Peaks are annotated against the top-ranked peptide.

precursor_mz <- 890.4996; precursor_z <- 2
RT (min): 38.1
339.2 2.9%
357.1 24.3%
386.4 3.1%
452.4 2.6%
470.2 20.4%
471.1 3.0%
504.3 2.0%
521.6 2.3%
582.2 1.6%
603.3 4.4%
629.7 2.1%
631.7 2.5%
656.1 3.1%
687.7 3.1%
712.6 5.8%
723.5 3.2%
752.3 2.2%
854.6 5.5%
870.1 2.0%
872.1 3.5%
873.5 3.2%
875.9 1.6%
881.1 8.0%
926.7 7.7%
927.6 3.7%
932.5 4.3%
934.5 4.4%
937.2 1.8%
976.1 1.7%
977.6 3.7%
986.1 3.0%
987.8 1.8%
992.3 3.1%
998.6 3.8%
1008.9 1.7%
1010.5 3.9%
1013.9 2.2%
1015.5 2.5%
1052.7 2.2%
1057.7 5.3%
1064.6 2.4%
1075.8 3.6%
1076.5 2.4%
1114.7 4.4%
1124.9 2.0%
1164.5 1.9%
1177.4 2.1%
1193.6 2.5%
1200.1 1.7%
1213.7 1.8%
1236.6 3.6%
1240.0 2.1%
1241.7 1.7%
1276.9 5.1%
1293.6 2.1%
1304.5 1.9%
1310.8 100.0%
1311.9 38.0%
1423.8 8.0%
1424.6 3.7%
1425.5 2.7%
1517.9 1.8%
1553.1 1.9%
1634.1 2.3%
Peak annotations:
m/z 504.3: y4
m/z 603.3: y5 +V
m/z 926.7: y8 +PLL
m/z 1057.7: y9 +M
m/z 1114.7: y10 +G
m/z 1310.8: y12 +PV
m/z 656.1: y12++
m/z 1423.8: y13 +I
m/z 712.6: y13++
m/z 357.1: b3 +NLE
m/z 470.2: b4 +I
m/z 723.5: b7 +PVG
m/z 854.6: b8 +M
m/z 1064.6: b10 +PL
m/z 1276.9: b12 +LV
m/z 1634.1: b15 +VEE
m/z 339.2: b3-H2O
m/z 452.4: b4-H2O
m/z 934.5: b9-NH3
m/z 881.1: prec-H2O++
m/z 471.1: b4 M+1
m/z 927.6: y8 M+1
m/z 1311.9: y12 M+1
m/z 1424.6: y13 M+1
Peptide: NLEIPVGMPLLVVEEK 99%
Theoretical neutral mass: 1778.9852 Da; Backbone bonds with an ion: 9 of 15; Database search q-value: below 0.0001

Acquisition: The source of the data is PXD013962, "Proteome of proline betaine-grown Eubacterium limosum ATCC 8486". Sample species: Eubacterium limosum. Sample details: strain: ATCC 8486; material: cells; medium: defined medium with 50 mM proline betaine; treatment: growth substrate proline betaine. Digestion enzyme: trypsin. Data were collected on Orbitrap Fusion. Expect fragment mass errors of up to 0.5 m/z.